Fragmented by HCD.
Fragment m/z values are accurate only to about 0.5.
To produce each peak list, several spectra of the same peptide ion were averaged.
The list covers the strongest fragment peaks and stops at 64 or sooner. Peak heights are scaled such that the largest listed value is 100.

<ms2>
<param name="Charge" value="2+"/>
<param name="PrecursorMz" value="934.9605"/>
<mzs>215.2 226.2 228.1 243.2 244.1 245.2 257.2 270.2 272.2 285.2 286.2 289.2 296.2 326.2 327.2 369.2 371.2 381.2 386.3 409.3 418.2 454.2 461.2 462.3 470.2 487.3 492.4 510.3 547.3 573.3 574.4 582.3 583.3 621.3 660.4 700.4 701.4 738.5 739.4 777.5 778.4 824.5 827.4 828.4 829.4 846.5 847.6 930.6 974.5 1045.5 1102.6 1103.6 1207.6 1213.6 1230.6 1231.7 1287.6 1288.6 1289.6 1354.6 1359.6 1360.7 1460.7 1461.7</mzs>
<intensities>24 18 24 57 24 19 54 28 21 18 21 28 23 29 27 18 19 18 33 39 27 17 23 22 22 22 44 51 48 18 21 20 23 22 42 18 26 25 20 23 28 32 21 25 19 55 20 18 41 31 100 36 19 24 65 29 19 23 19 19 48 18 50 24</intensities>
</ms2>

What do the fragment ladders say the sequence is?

A precursor at m/z 934.9605 with charge 2+ means a neutral mass of 1867.906 Da.

The y-ion series, read from the C-terminus, with a start of 19.018 (water plus a proton):
y2 289.2: +270.2 = a gap consistent with N + R
y3 418.2: +129.0 = E
y4 547.3: +129.1 = E
y5 660.4: +113.1 = L/I
y6 846.5: +186.1 = W
y7 974.5: +128.0 = K/Q
y8 1045.5: +71.0 = A
y9 1102.6: +57.1 = G
y10 1230.6: +128.0 = K/Q
y11 1359.6: +129.0 = E
y12 1460.7: +101.1 = T
Delta mass, final y ion to intact peptide (MH+): 408.2 = a gap that this step does not resolve

Stepping through the b ions from the N-terminus, beginning from a proton (1.007):
b 296.2: +295.2 = a gap that this step does not resolve
b 409.3: +113.1 = L/I
b 510.3: +101.0 = T
b 824.5: +314.2 = a gap consistent with K/Q + W

Together the steps give (295.2 Da)LTE(K/Q)GA(K/Q)WLEE(270.2 Da), with each open stretch written as its mass. Mass does not tell L from I, so L stands for either.

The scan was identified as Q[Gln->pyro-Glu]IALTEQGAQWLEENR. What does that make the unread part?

Gap 295.2 -> Q[Gln->pyro-Glu]IA (295.153)
Gap 270.2 -> NR (270.144)
Total: 1867.906 Da calculated, 1867.906 Da from the precursor.

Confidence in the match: almost certain, 99%
Fragment matches: 272.2 -> y2-NH3 | 289.2 -> y2 | 296.2 -> b3 | 381.2 -> a4 | 409.3 -> b4 | 418.2 -> y3 | 492.4 -> b5-H2O | 510.3 -> b5 | 547.3 -> y4 | 621.3 -> b6-H2O | 660.4 -> y5 | 824.5 -> b8 | 828.4 -> y6-H2O | 846.5 -> y6 | 847.6 -> y6+i | 974.5 -> y7 | 1045.5 -> y8 | 1102.6 -> y9 | 1103.6 -> y9+i | 1213.6 -> y10-NH3 | 1230.6 -> y10 | 1231.7 -> y10+i | 1359.6 -> y11 | 1360.7 -> y11+i | 1460.7 -> y12 | 1461.7 -> y12+i